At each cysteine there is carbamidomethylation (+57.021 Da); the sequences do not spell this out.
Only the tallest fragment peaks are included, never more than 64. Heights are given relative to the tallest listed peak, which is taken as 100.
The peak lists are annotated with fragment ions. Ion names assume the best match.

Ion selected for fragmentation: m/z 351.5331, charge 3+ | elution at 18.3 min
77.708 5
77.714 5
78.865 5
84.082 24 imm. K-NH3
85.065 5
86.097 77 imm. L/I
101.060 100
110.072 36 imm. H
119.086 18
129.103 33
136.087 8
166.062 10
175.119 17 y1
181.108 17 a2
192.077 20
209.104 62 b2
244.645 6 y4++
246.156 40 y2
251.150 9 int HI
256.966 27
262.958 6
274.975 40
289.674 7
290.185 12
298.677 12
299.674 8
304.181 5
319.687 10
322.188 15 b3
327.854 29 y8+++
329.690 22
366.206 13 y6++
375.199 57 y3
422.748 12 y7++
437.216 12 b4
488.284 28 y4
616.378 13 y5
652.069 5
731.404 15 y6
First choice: AHIDKLEAR [99%]
Modified residues: none
Formula: C45H77N15O14
Theoretical neutral mass: 1051.5774 Da
Error: +0.0 ppm
Taxon: Bacillus atrophaeus
Precursor neutral mass: 1051.577 Da

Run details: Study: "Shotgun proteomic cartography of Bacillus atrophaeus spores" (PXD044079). The sample was prepared from Bacillus atrophaeus ATCC 9372. The proteins were cleaved with trypsin. Mass spectrometer: Q Exactive HF.